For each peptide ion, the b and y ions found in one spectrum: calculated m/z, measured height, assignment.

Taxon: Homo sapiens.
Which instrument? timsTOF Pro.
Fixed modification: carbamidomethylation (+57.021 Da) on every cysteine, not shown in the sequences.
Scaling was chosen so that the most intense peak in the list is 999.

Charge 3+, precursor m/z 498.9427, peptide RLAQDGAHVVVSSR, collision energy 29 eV
(262.1510 49) "y2"
(270.1924 68) "b2"
(292.6612 127) "b5²⁺"
(321.1719 49) "b6²⁺"
(341.2296 123) "b3"
(349.1830 109) "y3"
(392.2272 95) "y7²⁺"
(425.2199 144) "b8²⁺"
(427.7458 54) "y8²⁺"
(448.2514 219) "y4"
(456.2565 55) "y9²⁺"
(469.2881 70) "b4"
(474.7541 145) "b9²⁺"
(524.2883 28) "b10²⁺"
(547.3198 999) "y5"
(573.8226 67) "b11²⁺"
(584.3151 191) "b5"
(613.3178 45) "y12²⁺"
(641.3365 345) "b6"
(646.3882 401) "y6"
(669.8599 74) "y13²⁺"
(712.3737 662) "b7"
(783.4471 76) "y7"
(849.4326 91) "b8"
(854.4843 20) "y8"
(911.5057 68) "y9"
(948.5010 23) "b9"

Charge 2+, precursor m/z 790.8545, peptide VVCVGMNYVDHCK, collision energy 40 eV
(307.1435 649) "y2"
(359.1747 999) "b3"
(444.2024 362) "y3"
(458.2432 874) "b4"
(515.2646 637) "b5"
(559.2293 974) "y4"
(646.3051 362) "b6"
(658.2977 587) "y5"
(821.3610 362) "y6"
(935.4040 350) "y7"
(1123.4659 899) "y9"
(1137.5067 162) "b10"
(1222.5343 450) "y10"
(1382.5649 462) "y11"

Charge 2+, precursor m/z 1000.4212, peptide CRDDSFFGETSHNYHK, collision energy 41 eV
(284.1717 340) "y2"
(432.1660 630) "b3"
(447.2350 999) "y3"
(547.1929 621) "b4"
(561.2780 349) "y4"
(698.3369 437) "y5"
(781.2933 281) "b6"
(785.3689 398) "y6"
(928.3618 466) "b7"
(1072.4806 437) "y9"
(1114.4258 388) "b9"

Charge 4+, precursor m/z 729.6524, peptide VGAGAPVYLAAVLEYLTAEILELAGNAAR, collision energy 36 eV
(336.6930 408) "y7²⁺"
(356.1928 316) "b5"
(431.2361 350) "y4"
(488.2576 500) "y5"
(552.3140 408) "b7"
(559.2947 999) "y6"
(672.3787 624) "y7"
(715.3774 408) "b8"
(801.4213 175) "y8"
(828.4614 400) "b9"
(899.4985 483) "b10"
(914.5054 524) "y9"
(970.5356 191) "b11"
(1027.5895 92) "y10"
(1069.6040 200) "b12"
(1227.6692 408) "y12"
(1441.8009 100) "y14"

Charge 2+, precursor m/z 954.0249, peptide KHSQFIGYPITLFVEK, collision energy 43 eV
(266.1612 238) "b2"
(276.1554 834) "y2"
(353.1932 614) "b3"
(375.2238 715) "y3"
(481.2518 449) "b4"
(522.2922 999) "y4"
(628.3202 486) "b5"
(635.3763 302) "y5"
(736.4240 330) "y6"
(741.4042 623) "b6"
(798.4257 137) "b7"
(946.5608 348) "y8"
(961.4890 101) "b8"
(1109.6241 403) "y9"
(1166.6456 458) "y10"
(1171.6259 202) "b10"
(1279.7296 302) "y11"
(1641.8887 302) "y14"

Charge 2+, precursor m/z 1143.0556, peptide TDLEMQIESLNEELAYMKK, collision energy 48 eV
(330.1660 559) "b3"
(406.2483 279) "y3"
(459.2086 999) "b4"
(569.3116 118) "y4"
(590.2490 311) "b5"
(640.3487 387) "y5"
(718.3076 859) "b6"
(753.4327 247) "y6"
(831.3917 430) "b7"
(960.4343 548) "b8"
(1011.5179 107) "y8"
(1047.4663 516) "b9"
(1125.5609 322) "y9"
(1325.6770 215) "y11"
(1454.7196 451) "y12"

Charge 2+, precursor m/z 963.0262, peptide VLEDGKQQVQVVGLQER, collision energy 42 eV
(457.2293 821) "b4"
(514.2507 999) "b5"
(602.3256 644) "y5"
(642.3457 955) "b6"
(701.3940 511) "y6"
(898.4629 932) "b8"
(997.5313 311) "b9"

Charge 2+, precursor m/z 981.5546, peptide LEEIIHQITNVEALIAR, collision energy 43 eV
(359.2401 999) "y3"
(372.1765 442) "b3"
(472.3242 362) "y4"
(485.2606 530) "b4"
(543.3613 398) "y5"
(598.3447 548) "b5"
(672.4039 398) "y6"
(735.4036 248) "b6"
(771.4723 513) "y7"
(863.4622 389) "b7"
(885.5153 601) "y8"
(976.5462 274) "b8"
(986.5629 371) "y9"
(1077.5939 380) "b9"
(1099.6470 195) "y10"
(1191.6368 97) "b10"
(1227.7056 345) "y11"
(1364.7645 177) "y12"